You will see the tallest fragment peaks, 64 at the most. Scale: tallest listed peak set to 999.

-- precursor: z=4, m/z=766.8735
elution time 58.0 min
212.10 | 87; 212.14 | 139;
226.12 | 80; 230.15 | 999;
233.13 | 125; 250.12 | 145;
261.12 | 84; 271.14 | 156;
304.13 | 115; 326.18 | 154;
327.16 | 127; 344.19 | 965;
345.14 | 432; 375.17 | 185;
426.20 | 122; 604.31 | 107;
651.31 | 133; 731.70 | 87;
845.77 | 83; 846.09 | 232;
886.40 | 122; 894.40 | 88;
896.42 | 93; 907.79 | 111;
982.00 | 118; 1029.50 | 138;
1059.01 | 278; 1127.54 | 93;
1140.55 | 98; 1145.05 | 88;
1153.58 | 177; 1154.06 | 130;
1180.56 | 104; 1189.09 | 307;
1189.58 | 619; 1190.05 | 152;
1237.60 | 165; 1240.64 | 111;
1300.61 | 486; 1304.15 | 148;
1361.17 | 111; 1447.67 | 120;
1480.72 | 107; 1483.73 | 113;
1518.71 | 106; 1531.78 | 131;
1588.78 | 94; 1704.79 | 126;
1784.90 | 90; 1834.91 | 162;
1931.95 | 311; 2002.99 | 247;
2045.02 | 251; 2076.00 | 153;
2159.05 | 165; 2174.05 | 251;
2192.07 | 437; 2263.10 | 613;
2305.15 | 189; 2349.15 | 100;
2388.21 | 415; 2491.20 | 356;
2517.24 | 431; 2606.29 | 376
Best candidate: TKNPYPNVDAHSGVLLQHYGLTEANYY
Posterior probability: 90%
Elemental formula: C139H202N36O43 | Precursor error: -2.5 ppm | Observed mass: 3063.465 Da
Fragment matches: 212.10 [internal NP] | 212.14 [b2-H2O+] | 230.15 [b2+] | 233.13 [internal PY-CO] | 261.12 [internal PY] | 326.18 [b3-H2O+] | 327.16 [b3-NH3+] | 344.19 [b3+] | 345.14 [y2+] | 375.17 [internal NPY] | 426.20 [internal PNVD] | 604.31 [b5+] | 845.77 [b23+++] | 907.79 [y24+++] | 1029.50 [b9+] | 1059.01 [b19-H2O++] | 1237.60 [b11+] | 1361.17 [y24++] | 1480.72 [b14+] | 1834.91 [b17+] | 2174.05 [b20-H2O+] | 2192.07 [b20+] | 2305.15 [b21+] | 2388.21 [b22-H2O+] | 2517.24 [b23-H2O+] | 2606.29 [b24+]

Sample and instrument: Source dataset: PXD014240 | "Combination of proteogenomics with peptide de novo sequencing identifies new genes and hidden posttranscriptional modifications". Sample organism: Sordaria macrospora. Recorded for this sample: strain: R19027 (wild type); genotype: wild type; genome: PRJNA391581; material: mycelium; time: 7 days; medium: BMM liquid medium; method: trypsin digestion, pH 8. The proteins were cleaved with trypsin.